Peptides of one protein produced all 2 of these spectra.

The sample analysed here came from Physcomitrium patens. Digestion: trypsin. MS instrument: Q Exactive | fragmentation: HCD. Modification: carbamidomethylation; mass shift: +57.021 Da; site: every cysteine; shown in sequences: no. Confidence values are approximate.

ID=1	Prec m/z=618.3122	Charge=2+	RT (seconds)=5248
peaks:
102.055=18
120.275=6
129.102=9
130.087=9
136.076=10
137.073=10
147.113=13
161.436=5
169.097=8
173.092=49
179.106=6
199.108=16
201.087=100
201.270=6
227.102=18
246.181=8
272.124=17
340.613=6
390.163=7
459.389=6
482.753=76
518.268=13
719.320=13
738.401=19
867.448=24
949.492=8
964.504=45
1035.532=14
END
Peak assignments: [(102.055, "imm E"), (129.102, "y1-H2O"), (130.087, "y1-NH3"), (136.076, "imm Y"), (147.113, "y1"), (169.097, "int AP"), (173.092, "a2"), (199.108, "int PE-CO"), (201.087, "b2"), (227.102, "int PE"), (246.181, "y2"), (272.124, "b3"), (390.163, "int PEY"), (482.753, "y8^2"), (518.268, "y9^2"), (719.320, "int PEYTEV"), (738.401, "y6"), (867.448, "y7"), (964.504, "y8"), (1035.532, "y9")]
Sequence: AEAPEYTEVVK
Certainty: secure
Other candidates: n/a

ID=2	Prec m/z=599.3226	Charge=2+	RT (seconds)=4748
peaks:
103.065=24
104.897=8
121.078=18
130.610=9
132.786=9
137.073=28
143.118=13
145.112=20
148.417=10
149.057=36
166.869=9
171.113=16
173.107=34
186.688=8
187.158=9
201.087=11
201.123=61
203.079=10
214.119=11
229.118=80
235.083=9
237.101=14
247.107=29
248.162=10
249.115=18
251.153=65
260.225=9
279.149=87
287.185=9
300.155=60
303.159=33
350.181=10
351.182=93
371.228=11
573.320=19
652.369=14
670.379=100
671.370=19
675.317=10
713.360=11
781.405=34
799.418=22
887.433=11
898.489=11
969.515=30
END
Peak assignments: [(201.123, "a2"), (229.118, "b2"), (248.162, "y2"), (300.155, "b3"), (573.320, "y5"), (652.369, "y6-H2O"), (670.379, "y6"), (781.405, "y7-H2O"), (799.418, "y7"), (898.489, "y8"), (969.515, "y9")]
Sequence: VEAVEPPVETK
Certainty: secure
Other candidates: n/a

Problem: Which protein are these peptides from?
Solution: Uncharacterized protein (LOC112275815, A9SVQ5).

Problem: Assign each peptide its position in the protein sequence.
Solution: AEAPEYTEVVK (47-57), VEAVEPPVETK (90-100).

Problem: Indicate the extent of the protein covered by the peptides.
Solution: 6% (22 of 365 residues).